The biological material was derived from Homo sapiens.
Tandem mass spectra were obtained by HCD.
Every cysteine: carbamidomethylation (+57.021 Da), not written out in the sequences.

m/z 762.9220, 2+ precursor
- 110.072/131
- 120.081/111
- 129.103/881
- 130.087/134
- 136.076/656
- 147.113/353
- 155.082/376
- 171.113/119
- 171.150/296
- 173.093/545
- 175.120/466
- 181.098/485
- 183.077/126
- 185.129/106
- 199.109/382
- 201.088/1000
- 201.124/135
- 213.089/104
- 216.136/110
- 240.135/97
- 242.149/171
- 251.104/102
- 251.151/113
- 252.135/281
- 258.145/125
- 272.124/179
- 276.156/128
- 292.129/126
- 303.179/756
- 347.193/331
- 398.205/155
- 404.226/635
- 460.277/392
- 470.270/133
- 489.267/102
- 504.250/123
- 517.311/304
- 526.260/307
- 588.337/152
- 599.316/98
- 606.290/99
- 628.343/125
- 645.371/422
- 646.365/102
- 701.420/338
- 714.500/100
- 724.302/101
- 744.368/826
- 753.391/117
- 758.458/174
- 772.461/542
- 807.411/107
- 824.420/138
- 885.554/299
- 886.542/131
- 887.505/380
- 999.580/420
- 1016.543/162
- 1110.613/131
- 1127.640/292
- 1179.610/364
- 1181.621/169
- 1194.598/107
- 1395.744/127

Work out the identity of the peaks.
147.113 → y1 +K
276.156 → y2 +E
347.193 → y3 +A
460.277 → y4 +L
588.337 → y5 +Q
701.420 → y6 +L
772.461 → y7 +A
885.554 → y8 +L
999.580 → y9 +N
1127.640 → y10 +Q
199.109 → b2 +PT
398.205 → b4 +AQ
526.260 → b5 +Q
753.391 → b7 +NL
824.420 → b8 +A
129.103 → y1-18
130.087 → y1-17
258.145 → y2-18
1110.613 → y10-17
181.098 → b2-18
252.135 → b3-18
807.411 → b8-17
171.113 → a2
242.149 → a3

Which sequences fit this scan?
PTAQQNLALQLAEK, secure, 99%

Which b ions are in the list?
b2, b4, b5, b7 and b8.